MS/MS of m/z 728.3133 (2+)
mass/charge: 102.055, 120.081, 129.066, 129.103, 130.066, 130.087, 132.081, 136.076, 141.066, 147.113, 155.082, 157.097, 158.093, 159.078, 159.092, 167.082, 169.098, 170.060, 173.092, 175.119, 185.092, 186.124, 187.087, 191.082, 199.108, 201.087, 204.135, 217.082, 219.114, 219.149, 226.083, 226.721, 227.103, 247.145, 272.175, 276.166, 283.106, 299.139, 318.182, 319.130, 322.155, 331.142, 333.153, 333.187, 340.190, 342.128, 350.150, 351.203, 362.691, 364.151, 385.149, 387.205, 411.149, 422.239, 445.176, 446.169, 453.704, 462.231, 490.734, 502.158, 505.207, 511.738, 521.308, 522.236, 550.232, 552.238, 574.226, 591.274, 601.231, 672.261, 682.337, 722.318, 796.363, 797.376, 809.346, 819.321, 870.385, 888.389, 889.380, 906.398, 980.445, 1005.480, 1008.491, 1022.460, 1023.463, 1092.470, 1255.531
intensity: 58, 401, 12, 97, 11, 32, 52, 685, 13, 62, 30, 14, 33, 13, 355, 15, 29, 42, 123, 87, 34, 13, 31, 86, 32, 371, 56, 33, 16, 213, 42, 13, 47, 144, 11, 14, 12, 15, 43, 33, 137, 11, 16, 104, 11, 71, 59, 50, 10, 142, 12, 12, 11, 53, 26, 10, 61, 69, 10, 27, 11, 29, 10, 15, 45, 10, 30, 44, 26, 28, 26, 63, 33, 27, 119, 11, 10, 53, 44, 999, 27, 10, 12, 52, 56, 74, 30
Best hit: AEYWPSMEEGTR [almost certain, 99%]
PTMs: none; Molecular formula: C63H90N16O22S; Error: -1.1 ppm; Source protein: Receptor-type tyrosine-protein phosphatase C (PTPRC, P08575); Position in protein: 763-774; Protein's organism: Homo sapiens; Precursor neutral mass: 1454.612 Da; Order not shown by the fragments: A1-E2
Assigned peaks: 102.055 is imm(E), 136.076 is imm(Y), 141.066 is int GT-H2O, 157.097 is int PS-CO, 158.093 is y1-NH3, 159.078 is int GT, 159.092 is imm(W), 167.082 is int PS-H2O, 173.092 is a2, 175.119 is y1, 185.092 is int PS, 201.087 is b2, 276.166 is y2, 322.155 is int YW-CO, 333.187 is y3, 350.150 is int YW, 364.151 is b3, 445.176 is int PSME, 453.704 is y8++, 462.231 is y4, 522.236 is a4, 550.232 is b4, 591.274 is y5, 722.318 is y6, 809.346 is y7, 888.389 is y8-H2O, 889.380 is y8-NH3, 906.398 is y8, 1092.470 is y9, 1255.531 is y10

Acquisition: Species sampled: Homo sapiens. HEPES/NP-40 lysis, reduction, alkylation, in-solution trypsin digestion, C18 desalting, SCX fractionation, Fe-IMAC phosphopeptide enrichment; EASY-nLC C18 nano-LC on a Q Exactive, positive-mode DDA top-10 HCD, 110 min gradient. Sample details: material: primary macrophages; treatment: uninfected; time: 6 h; extract: phosphopeptide enrichment (iron affinity); method: Q Exactive positive DDA top10 HCD, 110 min gradient. Fragmentation = HCD.